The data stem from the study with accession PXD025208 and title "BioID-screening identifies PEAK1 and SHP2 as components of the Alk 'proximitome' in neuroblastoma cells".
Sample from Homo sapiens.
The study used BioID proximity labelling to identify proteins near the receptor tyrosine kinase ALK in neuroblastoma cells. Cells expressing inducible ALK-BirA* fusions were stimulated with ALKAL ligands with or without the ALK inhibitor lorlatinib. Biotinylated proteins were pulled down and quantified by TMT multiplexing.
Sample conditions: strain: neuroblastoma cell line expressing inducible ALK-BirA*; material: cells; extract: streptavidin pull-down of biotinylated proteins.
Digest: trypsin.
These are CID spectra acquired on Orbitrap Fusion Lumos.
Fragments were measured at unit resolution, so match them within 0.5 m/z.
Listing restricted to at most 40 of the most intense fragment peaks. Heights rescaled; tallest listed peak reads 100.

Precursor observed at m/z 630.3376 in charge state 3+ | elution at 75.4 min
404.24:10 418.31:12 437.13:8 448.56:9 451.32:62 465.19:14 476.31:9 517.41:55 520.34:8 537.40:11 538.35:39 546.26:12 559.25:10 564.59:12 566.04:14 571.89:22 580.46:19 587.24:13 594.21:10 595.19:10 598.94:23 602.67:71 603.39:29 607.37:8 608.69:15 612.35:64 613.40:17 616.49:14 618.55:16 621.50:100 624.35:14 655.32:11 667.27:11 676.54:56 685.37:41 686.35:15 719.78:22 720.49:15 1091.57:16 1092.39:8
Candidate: [TMTpro]-VPNDDMDIFSK[TMTpro]
Confidence in the match: almost certain
Other contenders: n/a
Formula: C71[13C]14H135N15[15N]4O26S; Calculated mass: 1887.9897 Da; Precursor error: +0.6 ppm; Explained intensity: 45%; Backbone bonds with an ion: 6 of 10; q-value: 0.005; Source protein: Uncharacterized protein FLJ45252 (Q6ZSR9); Position in protein: 135-145; Observed mass: 1887.991 Da
Interpreted peaks:
404.24 b1
451.32 y1
520.34 y2-H2O
537.40 b7-H2O^2+
538.35 y2
546.26 b7^2+
580.46 y7^2+
587.24 a3
602.67 b8^2+
624.35 precursor-H2O^3+
676.54 b9^2+
685.37 y3
686.35 y3 M+1
719.78 b10^2+
1091.57 b7
1092.39 b7 M+1